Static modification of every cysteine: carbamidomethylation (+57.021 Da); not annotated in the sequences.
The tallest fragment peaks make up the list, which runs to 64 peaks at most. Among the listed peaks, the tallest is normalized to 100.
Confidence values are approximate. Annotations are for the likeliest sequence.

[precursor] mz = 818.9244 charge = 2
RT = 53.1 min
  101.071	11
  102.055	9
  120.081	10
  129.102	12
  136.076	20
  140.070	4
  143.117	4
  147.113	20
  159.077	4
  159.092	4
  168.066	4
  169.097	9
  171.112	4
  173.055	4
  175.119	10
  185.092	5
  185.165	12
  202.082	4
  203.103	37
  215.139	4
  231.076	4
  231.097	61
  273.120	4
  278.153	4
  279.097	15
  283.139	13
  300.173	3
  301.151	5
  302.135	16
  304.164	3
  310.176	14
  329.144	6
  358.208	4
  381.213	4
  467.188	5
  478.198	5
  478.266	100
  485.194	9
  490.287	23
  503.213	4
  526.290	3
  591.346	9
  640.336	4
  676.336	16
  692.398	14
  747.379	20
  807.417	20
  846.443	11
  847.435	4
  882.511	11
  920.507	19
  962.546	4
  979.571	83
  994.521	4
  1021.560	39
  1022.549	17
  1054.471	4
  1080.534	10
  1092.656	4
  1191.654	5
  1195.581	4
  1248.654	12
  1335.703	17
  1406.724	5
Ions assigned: y1+ +K (147.11), y2+ +Y (310.18), y3+ +A (381.21), y4+ +P (478.27), y5+ +L (591.35), y6+ +T (692.40), y7+ +D (807.42), y8+ +L (920.51), y9+ +T (1021.56), y11+ +GI (1191.65), y13+ +SG (1335.70), b2+ +TE (231.10), b3+ +A (302.14), b6+ +SGG (503.21), y1-H2O+ (129.10), b6-H2O+ (485.19), a2+ (203.10), GI-CO internal (143.12), AS internal (159.08), PA internal (169.10), GI internal (171.11), SGG internal (202.08), IT internal (215.14), ASGG internal (273.12), imm E (102.06), imm Y (136.08)
Plausible peptides:
  TEASGGITLDTLPAYK | 0.99
Formula: C72H117N17O26
Precursor mass error: -0.8 ppm
Matched intensity: 56%
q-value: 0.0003
Protein: Probable nicotinate-nucleotide pyrophosphorylase [carboxylating] (nadC, A0AAP3YCF8)
Residues: 234-249
Species: Bacillus amyloliquefaciens

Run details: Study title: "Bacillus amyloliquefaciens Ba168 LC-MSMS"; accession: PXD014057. The sample was taken from Bacillus amyloliquefaciens. The sample: strain: Ba168 (CGMCC 6462); material: culture supernatant proteins; medium: inorganic nitrogen medium (glucose, ammonium sulfate); time: 72 h; extract: ammonium sulfate precipitate, tryptic digest. Proteins were cut into peptides with trypsin. What were the spectra measured on? Q Exactive.